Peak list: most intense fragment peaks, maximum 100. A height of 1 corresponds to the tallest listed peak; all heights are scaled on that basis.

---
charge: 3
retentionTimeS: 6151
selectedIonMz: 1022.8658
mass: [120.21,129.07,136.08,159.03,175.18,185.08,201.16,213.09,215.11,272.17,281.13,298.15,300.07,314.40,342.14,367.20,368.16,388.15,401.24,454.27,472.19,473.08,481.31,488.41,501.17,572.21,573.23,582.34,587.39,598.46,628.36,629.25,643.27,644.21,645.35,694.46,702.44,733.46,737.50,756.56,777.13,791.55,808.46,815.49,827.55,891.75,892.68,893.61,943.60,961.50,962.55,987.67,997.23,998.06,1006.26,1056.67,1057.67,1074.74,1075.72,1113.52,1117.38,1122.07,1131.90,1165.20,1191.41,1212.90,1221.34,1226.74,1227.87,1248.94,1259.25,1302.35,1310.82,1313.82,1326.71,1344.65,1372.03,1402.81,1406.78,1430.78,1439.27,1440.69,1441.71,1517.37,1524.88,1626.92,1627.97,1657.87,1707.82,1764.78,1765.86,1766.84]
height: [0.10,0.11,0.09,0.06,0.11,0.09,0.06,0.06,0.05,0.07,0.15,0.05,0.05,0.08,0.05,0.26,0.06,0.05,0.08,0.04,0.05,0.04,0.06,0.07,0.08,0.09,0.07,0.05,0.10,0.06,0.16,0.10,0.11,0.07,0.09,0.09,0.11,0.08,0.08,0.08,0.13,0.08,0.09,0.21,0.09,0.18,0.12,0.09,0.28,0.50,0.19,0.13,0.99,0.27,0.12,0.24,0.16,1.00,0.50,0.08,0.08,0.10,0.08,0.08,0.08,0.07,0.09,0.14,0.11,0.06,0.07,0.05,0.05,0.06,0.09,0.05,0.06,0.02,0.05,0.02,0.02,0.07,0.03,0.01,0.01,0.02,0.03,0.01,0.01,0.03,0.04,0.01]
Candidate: RVSSSSELDLPPGDPCEAGLLQLDVSLLR [99%]
Modified residues: none
Calculated mass: 3065.5703 Da
Error: +1.7 ppm
Intensity explained: 54%
Protein match: Unconventional myosin-XVIIIa (Myo18a, Q9JMH9)
Location: 1061-1089
Taxon: Mus musculus
Order not fixed by the main ion series: R1-E7, L8-D9, P11-D14, P15-A18, G19-L20
Marked peaks:
- 175.18: y1
- 401.24: y3
- 201.16: y3(2+)
- 488.41: y4
- 587.39: y5
- 702.44: y6
- 815.49: y7
- 943.60: y8
- 1056.67: y9
- 1226.74: y11
- 1626.92: y15
- 997.23: y19(2+)
- 733.46: b7
- 367.20: b7(2+)
- 961.50: b9
- 481.31: b9(2+)
- 1074.74: b10
- 1440.69: b14
- 1006.26: b20(2+)
- 756.56: y14-H2O(2+)
- 129.07: a1 or b2(2+)
- 962.55: b9 isotope
- 1057.67: y9 isotope
- 1075.72: b10 isotope
- 1227.87: y11 isotope
- 1441.71: b14 isotope

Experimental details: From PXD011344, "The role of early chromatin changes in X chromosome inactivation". This one is from Mus musculus. Sample details: strain: TX1072 female embryonic stem cell line or derived clone; material: embryonic stem cell nuclear extract; extract: anti-FLAG immunoprecipitation, on-bead digest. Protease for the digest: trypsin. The instrument in this experiment was Orbitrap Fusion; ions were fragmented by HCD. Fragment tolerance: 0.5 m/z.